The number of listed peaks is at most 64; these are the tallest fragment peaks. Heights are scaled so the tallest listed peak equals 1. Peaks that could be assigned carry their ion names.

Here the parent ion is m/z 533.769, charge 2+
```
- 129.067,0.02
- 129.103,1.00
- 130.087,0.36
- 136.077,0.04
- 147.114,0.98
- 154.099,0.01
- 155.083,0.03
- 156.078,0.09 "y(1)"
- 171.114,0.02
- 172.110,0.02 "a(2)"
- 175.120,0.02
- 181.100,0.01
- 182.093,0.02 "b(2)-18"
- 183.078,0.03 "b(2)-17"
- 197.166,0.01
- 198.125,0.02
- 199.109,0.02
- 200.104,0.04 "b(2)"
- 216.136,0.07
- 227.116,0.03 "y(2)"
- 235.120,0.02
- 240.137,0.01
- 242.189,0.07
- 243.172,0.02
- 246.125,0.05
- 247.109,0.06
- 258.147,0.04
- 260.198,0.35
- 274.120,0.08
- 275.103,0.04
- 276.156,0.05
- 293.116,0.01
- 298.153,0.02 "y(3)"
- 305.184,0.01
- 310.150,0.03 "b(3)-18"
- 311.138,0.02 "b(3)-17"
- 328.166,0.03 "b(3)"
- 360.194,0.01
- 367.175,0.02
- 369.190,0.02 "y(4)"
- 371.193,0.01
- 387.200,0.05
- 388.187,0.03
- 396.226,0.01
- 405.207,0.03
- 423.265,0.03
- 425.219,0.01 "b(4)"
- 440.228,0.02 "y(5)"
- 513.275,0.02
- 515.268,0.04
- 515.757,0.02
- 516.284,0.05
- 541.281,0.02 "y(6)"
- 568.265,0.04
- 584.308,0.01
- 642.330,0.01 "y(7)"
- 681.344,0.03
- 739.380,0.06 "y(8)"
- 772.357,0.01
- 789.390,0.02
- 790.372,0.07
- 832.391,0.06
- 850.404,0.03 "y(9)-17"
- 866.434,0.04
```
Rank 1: QAQPTTAAAAH
How sure: probable
Modifications: none
Calculated monoisotopic mass: 1065.5203 Da
Share of listed intensity explained: 11%
Backbone bonds with an ion: 9 of 10
Protein match: ATP synthase subunit d, mitochondrial (100101181, Q1HPP3)
Protein's organism: Bombyx mori

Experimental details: Source organism: Bombyx mori. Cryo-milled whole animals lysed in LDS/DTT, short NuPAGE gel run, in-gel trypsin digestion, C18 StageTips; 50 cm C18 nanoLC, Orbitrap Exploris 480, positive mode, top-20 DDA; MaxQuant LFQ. Sample conditions: material: whole animal; time: egg, freshly laid (white); stage: egg. Proteins were digested with trypsin. Instrument: Orbitrap Exploris 480; fragmentation: HCD.